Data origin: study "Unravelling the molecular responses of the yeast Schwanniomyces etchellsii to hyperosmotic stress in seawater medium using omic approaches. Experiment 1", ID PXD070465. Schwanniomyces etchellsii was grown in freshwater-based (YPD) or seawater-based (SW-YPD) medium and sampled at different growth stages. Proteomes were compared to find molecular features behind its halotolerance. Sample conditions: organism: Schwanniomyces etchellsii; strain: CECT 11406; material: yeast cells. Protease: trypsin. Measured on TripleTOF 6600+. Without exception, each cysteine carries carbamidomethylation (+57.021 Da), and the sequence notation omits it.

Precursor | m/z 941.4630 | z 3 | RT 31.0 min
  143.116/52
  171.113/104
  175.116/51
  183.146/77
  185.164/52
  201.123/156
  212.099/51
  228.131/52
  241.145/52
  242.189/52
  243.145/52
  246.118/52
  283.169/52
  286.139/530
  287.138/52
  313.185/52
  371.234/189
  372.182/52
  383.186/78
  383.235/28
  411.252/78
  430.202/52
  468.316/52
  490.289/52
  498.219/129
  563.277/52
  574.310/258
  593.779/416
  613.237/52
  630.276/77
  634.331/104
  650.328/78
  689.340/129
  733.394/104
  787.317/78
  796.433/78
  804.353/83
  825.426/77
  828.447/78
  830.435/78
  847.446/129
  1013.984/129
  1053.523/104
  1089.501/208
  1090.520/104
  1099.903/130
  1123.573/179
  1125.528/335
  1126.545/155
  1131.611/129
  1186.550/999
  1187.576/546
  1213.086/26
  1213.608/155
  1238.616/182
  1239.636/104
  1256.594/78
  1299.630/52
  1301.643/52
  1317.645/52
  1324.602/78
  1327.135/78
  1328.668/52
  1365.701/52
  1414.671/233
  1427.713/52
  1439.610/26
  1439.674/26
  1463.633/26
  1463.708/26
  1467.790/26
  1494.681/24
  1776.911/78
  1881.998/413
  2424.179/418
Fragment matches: 1186.55 = y10; 286.14 = b3; 2424.18 = y21; 593.78 = y10++; 574.31 = y4; 1414.67 = y12; 1089.50 = y9; 498.22 = int PGDID; 689.34 = y5; 1013.98 = y17++; 1131.61 = b11; 171.11 = b2; 634.33 = int PNVSHV; 804.35 = y6; 411.25 = y3; 650.33 = y11++; 796.43 = b8; 143.12 = a2; 313.19 = int VVN; 1299.63 = y11; 1317.65 = y23-H2O++; 175.12 = y1
Best match: GLDIPNVSHVVNYDLPGDIDDYVHR
ID confidence: 99%
Modifications: none
Formula: C125H188N34O41
Error: +0.0 ppm
Matched intensity: 46%
Bond coverage: 14 of 24
Neutral mass: 2821.367 Da
Order not shown by the fragments: G1-L2, P5-S8, H9-V11, N12-Y13, G17-I19, V23-H24